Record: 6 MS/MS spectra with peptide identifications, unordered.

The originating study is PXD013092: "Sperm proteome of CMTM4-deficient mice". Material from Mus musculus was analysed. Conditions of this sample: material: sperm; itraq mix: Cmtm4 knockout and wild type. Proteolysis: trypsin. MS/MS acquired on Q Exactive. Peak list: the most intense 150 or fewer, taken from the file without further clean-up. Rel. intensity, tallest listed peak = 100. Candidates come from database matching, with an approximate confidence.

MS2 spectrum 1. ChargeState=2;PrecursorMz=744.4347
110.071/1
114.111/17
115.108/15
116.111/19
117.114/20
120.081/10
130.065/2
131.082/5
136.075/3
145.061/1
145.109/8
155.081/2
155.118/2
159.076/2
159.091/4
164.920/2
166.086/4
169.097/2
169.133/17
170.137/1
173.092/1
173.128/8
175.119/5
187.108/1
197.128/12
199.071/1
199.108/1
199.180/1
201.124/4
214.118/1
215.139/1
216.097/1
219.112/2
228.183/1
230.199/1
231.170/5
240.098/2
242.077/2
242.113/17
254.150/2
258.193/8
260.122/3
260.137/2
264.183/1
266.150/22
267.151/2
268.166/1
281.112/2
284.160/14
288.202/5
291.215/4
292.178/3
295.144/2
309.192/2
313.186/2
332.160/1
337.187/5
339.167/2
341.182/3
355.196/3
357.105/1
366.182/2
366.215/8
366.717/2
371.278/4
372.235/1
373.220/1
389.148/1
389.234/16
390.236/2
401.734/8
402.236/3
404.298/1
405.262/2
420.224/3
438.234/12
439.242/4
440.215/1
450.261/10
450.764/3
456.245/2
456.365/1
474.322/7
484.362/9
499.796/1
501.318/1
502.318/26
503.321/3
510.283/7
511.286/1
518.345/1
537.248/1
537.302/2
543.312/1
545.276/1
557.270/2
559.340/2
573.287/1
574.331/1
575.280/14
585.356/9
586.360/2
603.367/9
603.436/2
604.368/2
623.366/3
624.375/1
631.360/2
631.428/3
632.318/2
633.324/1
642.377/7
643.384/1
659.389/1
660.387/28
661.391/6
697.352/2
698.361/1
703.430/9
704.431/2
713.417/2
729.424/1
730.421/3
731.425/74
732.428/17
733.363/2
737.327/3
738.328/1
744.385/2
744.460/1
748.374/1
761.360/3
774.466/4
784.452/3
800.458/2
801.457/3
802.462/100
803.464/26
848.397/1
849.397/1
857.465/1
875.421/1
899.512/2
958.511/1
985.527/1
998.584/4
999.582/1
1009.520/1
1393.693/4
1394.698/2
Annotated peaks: 231.170 y2, 258.193 b1, 389.234 b2, 502.318 b3, 603.367 b4, 660.387 b5, 731.425 b6, 802.462 b7, 899.512 b8, 998.584 b9, 585.356 b4-H2O, 642.377 b5-H2O, 713.417 b6-H2O, 784.452 b7-H2O, 230.199 a1, 474.322 a3, 703.430 a6, 774.466 a7, 131.082 int(TG-CO), 155.081 int(AT-H2O), 159.076 int(TG), 169.097 int(AP), 169.133 int(PV-CO), 173.092 int(AT), 173.128 int(TV-CO), 187.108 int(VS), 197.128 int(PV), 201.124 int(TV), 215.139 int(IT), 242.113 int(SAT-H2O), 260.122 int(SAT), 266.150 int(PVS-H2O), 268.166 int(APV), 284.160 int(PVS), 355.196 int(APVS), 456.245 int(PVSAT), 145.109 tag ion, 114.111 reporter, 115.108 reporter, 116.111 reporter, 117.114 reporter, 170.137 int(PV-CO) M+1, 267.151 int(PVS-H2O) M+1, 390.236 b2 M+1, 503.321 b3 M+1, 586.360 b4-H2O M+1, 604.368 b4 M+1, 643.384 b5-H2O M+1, 661.391 b5 M+1, 704.431 a6 M+1, 732.428 b6 M+1, 803.464 b7 M+1, 999.582 b9 M+1
Leading candidate: [iTRAQ4plex]-LMITGAAPVSATVL [99%]
Error: -0.2 ppm
Precursor neutral mass: 1486.855 Da

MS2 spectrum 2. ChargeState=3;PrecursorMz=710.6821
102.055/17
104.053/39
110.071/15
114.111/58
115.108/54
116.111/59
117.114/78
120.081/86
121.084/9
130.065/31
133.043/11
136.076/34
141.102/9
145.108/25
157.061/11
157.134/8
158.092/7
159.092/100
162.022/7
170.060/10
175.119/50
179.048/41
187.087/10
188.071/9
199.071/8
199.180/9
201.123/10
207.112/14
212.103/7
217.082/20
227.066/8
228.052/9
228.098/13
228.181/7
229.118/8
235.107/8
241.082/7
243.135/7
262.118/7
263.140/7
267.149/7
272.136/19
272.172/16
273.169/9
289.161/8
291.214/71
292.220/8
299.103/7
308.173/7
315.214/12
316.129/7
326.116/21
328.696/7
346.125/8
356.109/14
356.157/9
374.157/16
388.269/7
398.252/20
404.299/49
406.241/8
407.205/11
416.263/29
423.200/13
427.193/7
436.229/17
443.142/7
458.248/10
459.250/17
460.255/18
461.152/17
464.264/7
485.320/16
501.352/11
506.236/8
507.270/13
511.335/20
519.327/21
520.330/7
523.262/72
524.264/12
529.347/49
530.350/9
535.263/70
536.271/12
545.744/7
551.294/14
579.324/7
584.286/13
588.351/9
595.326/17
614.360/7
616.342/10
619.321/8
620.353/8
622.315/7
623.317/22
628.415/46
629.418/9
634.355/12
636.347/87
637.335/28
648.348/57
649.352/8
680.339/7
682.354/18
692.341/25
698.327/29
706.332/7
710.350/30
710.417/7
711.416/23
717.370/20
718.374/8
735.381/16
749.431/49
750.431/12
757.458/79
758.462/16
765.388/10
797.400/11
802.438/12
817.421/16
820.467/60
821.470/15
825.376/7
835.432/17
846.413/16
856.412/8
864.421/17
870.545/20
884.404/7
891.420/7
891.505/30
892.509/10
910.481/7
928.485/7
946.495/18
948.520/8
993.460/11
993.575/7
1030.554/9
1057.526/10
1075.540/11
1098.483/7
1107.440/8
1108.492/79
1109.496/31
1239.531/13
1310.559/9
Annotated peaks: 175.119 y1, 289.161 y2, 436.229 y3, 523.262 y4, 636.347 y5, 749.431 y6, 820.467 y7, 891.505 y8, 698.327 y12++, 407.205 b2, 535.263 b3, 648.348 b4, 735.381 b5, 864.421 b6, 993.460 b7, 1108.492 b8, 1239.531 b9, 1310.559 b10, 158.092 y1-NH3, 272.136 y2-NH3, 506.236 y4-NH3, 619.321 y5-NH3, 717.370 b5-H2O, 846.413 b6-H2O, 507.270 a3, 620.353 a4, 346.125 int(SEE), 461.152 int(SEED), 102.055 immonium E, 104.053 immonium M, 120.081 immonium F, 145.108 tag ion, 114.111 reporter, 115.108 reporter, 116.111 reporter, 117.114 reporter, 121.084 immonium F M+1, 524.264 y4 M+1, 536.271 b3 M+1, 649.352 b4 M+1, 718.374 b5-H2O M+1, 750.431 y6 M+1, 821.470 y7 M+1, 892.509 y8 M+1, 1109.496 b8 M+1
Leading candidate: [iTRAQ4plex]-DFQLSEEDMAAILSFNR [99%]
Error: +1.1 ppm
Precursor neutral mass: 2129.024 Da

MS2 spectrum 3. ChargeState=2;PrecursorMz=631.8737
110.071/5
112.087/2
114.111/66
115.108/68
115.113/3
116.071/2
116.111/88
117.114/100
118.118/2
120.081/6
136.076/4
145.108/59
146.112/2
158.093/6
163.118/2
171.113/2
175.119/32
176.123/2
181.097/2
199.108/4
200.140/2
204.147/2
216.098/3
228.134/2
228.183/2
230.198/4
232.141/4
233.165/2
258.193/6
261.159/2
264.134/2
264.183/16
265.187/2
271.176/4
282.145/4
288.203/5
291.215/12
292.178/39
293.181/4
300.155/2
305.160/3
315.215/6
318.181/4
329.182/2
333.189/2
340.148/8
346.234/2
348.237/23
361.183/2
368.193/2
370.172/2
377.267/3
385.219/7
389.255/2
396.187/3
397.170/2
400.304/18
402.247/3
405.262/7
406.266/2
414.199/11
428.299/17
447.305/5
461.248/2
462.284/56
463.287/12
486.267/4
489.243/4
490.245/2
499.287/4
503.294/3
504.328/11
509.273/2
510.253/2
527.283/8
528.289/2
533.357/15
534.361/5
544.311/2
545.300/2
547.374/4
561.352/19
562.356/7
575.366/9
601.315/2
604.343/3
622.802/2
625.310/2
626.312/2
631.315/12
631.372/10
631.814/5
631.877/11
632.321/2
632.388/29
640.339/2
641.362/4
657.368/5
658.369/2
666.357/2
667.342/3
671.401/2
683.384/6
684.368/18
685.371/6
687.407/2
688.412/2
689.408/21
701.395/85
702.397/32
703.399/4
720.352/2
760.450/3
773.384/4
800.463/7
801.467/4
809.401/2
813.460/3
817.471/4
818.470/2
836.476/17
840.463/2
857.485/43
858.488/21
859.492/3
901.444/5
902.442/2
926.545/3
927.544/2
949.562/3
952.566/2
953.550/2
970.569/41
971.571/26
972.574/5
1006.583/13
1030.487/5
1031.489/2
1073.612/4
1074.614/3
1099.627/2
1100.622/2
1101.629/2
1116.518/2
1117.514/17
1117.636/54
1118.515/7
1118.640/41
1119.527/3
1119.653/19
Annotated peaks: 175.119 y1, 288.203 y2, 402.247 y3, 503.294 y4, 604.343 y5, 701.395 y6, 800.463 y7, 857.485 y8, 970.569 y9, 292.178 b1, 405.262 b2, 462.284 b3, 561.352 b4, 158.093 y1-NH3, 271.176 y2-NH3, 385.219 y3-NH3, 486.267 y4-NH3, 683.384 y6-H2O, 684.368 y6-NH3, 840.463 y8-NH3, 952.566 y9-H2O, 953.550 y9-NH3, 264.183 a1, 377.267 a2, 533.357 a4, 631.372 precursor++, 171.113 int(LG), 181.097 int(PT-H2O), 199.108 int(PT), 200.140 int(NL-CO), 216.098 int(TN), 228.134 int(NL), 282.145 int(PTT-H2O), 300.155 int(PTT), 329.182 int(TNL), 414.199 int(PTTN), 527.283 int(PTTNL), 112.087 immonium R-NH3, 120.081 immonium F, 145.108 tag ion, 114.111 reporter, 115.108 reporter, 115.113 reporter, 116.111 reporter, 117.114 reporter, 118.118 reporter M+1, 146.112 tag ion M+1, 176.123 y1 M+1, 265.187 a1 M+1, 293.181 b1 M+1, 406.266 b2 M+1, 463.287 b3 M+1, 528.289 int(PTTNL) M+1, 534.361 a4 M+1, 562.356 b4 M+1, 631.877 precursor++ M+1, 685.371 y6-NH3 M+1, 702.397 y6 M+1, 703.399 y6 M+2, 801.467 y7 M+1, 858.488 y8 M+1, 859.492 y8 M+2, 971.571 y9 M+1, 972.574 y9 M+2
Leading candidate: [iTRAQ4plex]-FLGVPTTNLR selected as M+1 [99%]
Precursor neutral mass: 1261.733 Da (M+1 peak)

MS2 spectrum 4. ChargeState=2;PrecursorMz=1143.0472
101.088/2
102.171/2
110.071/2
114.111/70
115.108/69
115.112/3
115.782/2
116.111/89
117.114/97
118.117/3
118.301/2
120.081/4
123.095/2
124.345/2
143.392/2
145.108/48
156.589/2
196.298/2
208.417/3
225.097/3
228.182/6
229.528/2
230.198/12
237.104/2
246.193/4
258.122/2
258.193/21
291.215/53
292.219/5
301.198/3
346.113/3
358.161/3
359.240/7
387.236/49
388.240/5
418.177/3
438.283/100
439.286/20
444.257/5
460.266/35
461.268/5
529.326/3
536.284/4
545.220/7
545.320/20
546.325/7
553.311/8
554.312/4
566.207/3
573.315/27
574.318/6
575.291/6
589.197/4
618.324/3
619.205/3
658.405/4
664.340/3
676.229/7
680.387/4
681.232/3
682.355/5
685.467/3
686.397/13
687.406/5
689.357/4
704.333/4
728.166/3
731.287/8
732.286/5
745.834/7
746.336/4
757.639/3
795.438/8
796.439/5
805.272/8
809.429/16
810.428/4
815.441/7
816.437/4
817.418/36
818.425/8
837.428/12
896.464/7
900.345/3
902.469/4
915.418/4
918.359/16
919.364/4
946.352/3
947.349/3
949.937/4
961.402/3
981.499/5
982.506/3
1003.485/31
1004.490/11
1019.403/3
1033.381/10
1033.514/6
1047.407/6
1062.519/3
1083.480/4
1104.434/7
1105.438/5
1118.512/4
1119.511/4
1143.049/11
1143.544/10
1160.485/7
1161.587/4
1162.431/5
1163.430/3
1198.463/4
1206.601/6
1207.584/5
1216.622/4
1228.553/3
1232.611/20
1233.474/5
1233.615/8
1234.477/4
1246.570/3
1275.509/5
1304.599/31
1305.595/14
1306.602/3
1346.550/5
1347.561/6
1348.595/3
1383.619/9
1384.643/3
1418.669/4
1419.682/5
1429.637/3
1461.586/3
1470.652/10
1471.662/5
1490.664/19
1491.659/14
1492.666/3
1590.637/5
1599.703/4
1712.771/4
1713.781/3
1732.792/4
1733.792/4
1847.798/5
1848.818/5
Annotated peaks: 291.215 y1, 438.283 y2, 553.311 y3, 682.355 y4, 795.438 y5, 981.499 y7, 1118.512 y8, 1246.570 y9, 1383.619 y10, 1470.652 y11, 1599.703 y12, 1712.771 y13, 949.937 y14++, 258.193 b1, 387.236 b2, 573.315 b3, 686.397 b4, 815.441 b5, 902.469 b6, 1304.599 b9, 1490.664 b11, 745.834 b11++, 1732.792 b13, 1847.798 b14, 536.284 y3-NH3, 664.340 y4-H2O, 1228.553 y9-H2O, 575.291 b8-H2O++, 230.198 a1, 359.240 a2, 545.320 a3, 658.405 a4, 1143.049 precursor++, 225.097 int(SH), 358.161 int(DIE), 110.071 immonium H, 120.081 immonium F, 145.108 tag ion, 114.111 reporter, 115.108 reporter, 115.112 reporter, 116.111 reporter, 117.114 reporter, 118.117 reporter M+1, 292.219 y1 M+1, 388.240 b2 M+1, 439.286 y2 M+1, 546.325 a3 M+1, 554.312 y3 M+1, 574.318 b3 M+1, 687.406 b4 M+1, 746.336 b11++ M+1, 796.439 y5 M+1, 816.437 b5 M+1, 982.506 y7 M+1, 1119.511 y8 M+1, 1143.544 precursor++ M+1, 1305.595 b9 M+1, 1306.602 b9 M+2, 1471.662 y11 M+1, 1491.659 b11 M+1, 1492.666 b11 M+2, 1713.781 y13 M+1, 1733.792 b13 M+1
Leading candidate: [iTRAQ4plex]-IEWLESHQDADIEDFK[iTRAQ4plex], carrying a sodium ion in place of a proton (+21.982 Da) at an undetermined site [90%]
Precursor neutral mass: 2284.080 Da

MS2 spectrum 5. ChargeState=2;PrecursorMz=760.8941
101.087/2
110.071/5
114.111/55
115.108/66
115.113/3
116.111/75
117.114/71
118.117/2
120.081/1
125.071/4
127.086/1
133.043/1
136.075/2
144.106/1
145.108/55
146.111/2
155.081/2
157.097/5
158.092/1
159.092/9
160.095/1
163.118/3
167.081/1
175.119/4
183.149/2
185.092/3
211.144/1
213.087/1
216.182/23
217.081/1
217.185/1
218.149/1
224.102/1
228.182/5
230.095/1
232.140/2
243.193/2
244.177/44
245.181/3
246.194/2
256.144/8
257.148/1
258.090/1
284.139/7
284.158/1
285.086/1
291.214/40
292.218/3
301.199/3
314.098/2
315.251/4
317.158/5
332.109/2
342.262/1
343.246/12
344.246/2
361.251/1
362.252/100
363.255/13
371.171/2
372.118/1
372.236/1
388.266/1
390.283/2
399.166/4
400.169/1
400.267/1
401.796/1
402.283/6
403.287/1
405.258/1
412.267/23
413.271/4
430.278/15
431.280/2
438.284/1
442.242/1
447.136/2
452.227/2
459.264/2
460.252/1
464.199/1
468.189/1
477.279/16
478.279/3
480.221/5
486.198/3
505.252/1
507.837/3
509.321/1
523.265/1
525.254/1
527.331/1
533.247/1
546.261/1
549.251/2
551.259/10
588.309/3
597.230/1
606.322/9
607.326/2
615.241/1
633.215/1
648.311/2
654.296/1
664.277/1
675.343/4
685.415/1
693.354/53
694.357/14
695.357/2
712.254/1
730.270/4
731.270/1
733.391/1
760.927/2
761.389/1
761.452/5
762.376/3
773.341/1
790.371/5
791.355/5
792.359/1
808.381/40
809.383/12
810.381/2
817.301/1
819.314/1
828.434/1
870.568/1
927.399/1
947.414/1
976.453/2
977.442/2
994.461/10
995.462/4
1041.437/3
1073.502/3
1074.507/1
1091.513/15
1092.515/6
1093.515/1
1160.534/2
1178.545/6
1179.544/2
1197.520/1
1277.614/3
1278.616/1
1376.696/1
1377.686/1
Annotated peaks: 291.214 y1, 362.252 y2, 477.279 y3, 606.322 y4, 693.354 y5, 808.381 y6, 994.461 y7, 1091.513 y8, 546.261 y8++, 1178.545 y9, 1277.614 y10, 244.177 b1, 343.246 b2, 430.278 b3, 527.331 b4, 828.434 b6, 459.264 y3-H2O, 460.252 y3-NH3, 588.309 y4-H2O, 675.343 y5-H2O, 790.371 y6-H2O, 791.355 y6-NH3, 976.453 y7-H2O, 977.442 y7-NH3, 1073.502 y8-H2O, 1160.534 y9-H2O, 412.267 b3-H2O, 509.321 b4-H2O, 216.182 a1, 315.251 a2, 402.283 a3, 157.097 int(SP-CO), 167.081 int(SP-H2O), 185.092 int(SP), 217.081 int(SE), 256.144 int(PW-CO), 284.139 int(PW), 284.158 int(VSP), 314.098 int(N[Deamidated]SE-H2O), 332.109 int(N[Deamidated]SE), 371.171 int(SPW), 399.166 int(PWN[Deamidated]), 447.136 int(N[Deamidated]SED), 486.198 int(SPWN[Deamidated]), 615.241 int(PWN[Deamidated]SE), 730.270 int(PWN[Deamidated]SED), 159.092 immonium W, 145.108 tag ion, 114.111 reporter, 115.108 reporter, 115.113 reporter, 116.111 reporter, 117.114 reporter, 118.117 reporter M+1, 146.111 tag ion M+1, 160.095 immonium W M+1, 217.185 a1 M+1, 245.181 b1 M+1, 257.148 int(PW-CO) M+1, 292.218 y1 M+1, 344.246 b2 M+1, 363.255 y2 M+1, 400.169 int(PWN[Deamidated]) M+1, 403.287 a3 M+1, 413.271 b3-H2O M+1, 431.280 b3 M+1, 478.279 y3 M+1, 607.326 y4 M+1, 694.357 y5 M+1, 695.357 y5 M+2, 731.270 int(PWN[Deamidated]SED) M+1, 792.359 y6-NH3 M+1, 809.383 y6 M+1, 810.381 y6 M+2, 995.462 y7 M+1, 1074.507 y8-H2O M+1, 1092.515 y8 M+1, 1093.515 y8 M+2, 1179.544 y9 M+1, 1278.616 y10 M+1
Leading candidate: [iTRAQ4plex]-VVSPWN[Deamidated]SEDAK[iTRAQ4plex] [99%]
Error: -1.7 ppm
Precursor neutral mass: 1519.774 Da

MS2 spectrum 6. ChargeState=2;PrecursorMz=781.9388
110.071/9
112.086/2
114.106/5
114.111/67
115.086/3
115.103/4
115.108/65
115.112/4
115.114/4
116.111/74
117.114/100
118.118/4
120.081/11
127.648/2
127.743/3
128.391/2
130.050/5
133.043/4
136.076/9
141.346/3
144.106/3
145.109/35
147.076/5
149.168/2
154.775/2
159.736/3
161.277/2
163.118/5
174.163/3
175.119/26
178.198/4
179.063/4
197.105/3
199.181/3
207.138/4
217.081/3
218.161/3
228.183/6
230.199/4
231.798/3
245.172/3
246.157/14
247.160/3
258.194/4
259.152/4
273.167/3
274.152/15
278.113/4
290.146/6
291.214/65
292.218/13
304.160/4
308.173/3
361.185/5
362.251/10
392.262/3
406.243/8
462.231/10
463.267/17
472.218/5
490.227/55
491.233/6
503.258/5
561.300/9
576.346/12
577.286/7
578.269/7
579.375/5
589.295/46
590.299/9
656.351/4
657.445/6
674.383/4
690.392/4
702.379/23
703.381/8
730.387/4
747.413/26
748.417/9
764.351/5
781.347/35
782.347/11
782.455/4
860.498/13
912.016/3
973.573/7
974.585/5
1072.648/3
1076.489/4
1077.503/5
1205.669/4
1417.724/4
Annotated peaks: 291.214 y1, 406.243 y2, 463.267 y3, 576.346 y4, 690.392 y5, 747.413 y6, 860.498 y7, 973.573 y8, 1072.648 y9, 274.152 b1, 361.185 b2, 490.227 b3, 589.295 b4, 702.379 b5, 730.387 y6-NH3, 472.218 b3-H2O, 246.157 a1, 462.231 a3, 561.300 a4, 674.383 a5, 217.081 int(SE), 145.109 tag ion, 114.106 reporter, 114.111 reporter, 115.103 reporter, 115.108 reporter, 115.112 reporter, 115.114 reporter, 116.111 reporter, 117.114 reporter, 118.118 reporter M+1, 247.160 a1 M+1, 292.218 y1 M+1, 491.233 b3 M+1, 590.299 b4 M+1, 703.381 b5 M+1, 748.417 y6 M+1, 974.585 y8 M+1
Leading candidate: [iTRAQ4plex]-ESEVLIGNLGDK[iTRAQ4plex] selected as M+1 [99%]
Precursor neutral mass: 1561.863 Da (M+1 peak)